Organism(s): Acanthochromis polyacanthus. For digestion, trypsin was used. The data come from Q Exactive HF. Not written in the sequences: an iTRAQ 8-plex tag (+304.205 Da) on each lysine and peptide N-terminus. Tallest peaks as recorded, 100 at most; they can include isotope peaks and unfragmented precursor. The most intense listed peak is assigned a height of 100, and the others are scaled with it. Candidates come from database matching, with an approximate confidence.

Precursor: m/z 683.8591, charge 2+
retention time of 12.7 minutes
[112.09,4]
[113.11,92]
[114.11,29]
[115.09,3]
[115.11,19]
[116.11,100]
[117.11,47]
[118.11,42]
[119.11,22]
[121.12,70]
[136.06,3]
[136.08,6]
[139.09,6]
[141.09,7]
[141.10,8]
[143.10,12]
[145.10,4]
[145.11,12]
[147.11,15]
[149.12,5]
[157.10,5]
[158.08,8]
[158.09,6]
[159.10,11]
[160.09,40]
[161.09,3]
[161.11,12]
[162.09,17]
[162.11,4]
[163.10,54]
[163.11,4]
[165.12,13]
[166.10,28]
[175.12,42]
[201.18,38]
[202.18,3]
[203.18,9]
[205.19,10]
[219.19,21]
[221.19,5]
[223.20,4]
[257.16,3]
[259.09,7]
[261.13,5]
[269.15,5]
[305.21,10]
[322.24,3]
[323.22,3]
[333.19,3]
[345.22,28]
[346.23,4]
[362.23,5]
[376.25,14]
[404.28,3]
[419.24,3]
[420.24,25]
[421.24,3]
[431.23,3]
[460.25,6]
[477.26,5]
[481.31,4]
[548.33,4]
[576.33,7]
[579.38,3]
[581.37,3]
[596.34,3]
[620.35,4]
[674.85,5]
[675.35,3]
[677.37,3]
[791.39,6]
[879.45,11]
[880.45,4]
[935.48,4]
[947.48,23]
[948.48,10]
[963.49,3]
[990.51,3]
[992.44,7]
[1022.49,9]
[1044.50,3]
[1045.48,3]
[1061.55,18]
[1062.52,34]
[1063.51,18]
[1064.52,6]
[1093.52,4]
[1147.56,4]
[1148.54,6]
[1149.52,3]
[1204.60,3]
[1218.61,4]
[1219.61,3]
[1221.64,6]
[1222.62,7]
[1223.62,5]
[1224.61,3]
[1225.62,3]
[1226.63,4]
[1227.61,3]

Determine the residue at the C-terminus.
R, that is, arginine.

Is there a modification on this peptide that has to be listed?
No, none.

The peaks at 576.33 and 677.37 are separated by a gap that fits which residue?
The gap is 101.04, which matches threonine (T), residue mass 101.05.

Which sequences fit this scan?
1) DGVTTEDAVR - near certain, 99%

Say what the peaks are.
112.09 imm(R-NH3), 113.11 reporter ion, 114.11 reporter ion, 115.11 reporter ion, 116.11 reporter ion, 117.11 reporter ion, 118.11 reporter ion, 119.11 reporter ion, 121.12 reporter ion, 158.09 y1-NH3, 175.12 y1, 257.16 y2-NH3, 305.21 intact tag, 345.22 y3, 346.23 y3 iso1, 420.24 b1, 421.24 b1 iso1, 460.25 y4, 477.26 b2, 548.33 a3, 576.33 b3, 674.85 precursor-H2O++, 675.35 precursor-H2O++ iso1, 677.37 b4, 791.39 y7, 947.48 y9, 948.48 y9 iso1, 1022.49 b7, 1093.52 b8

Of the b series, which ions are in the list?
b1, b2, b3, b4, b7 and b8.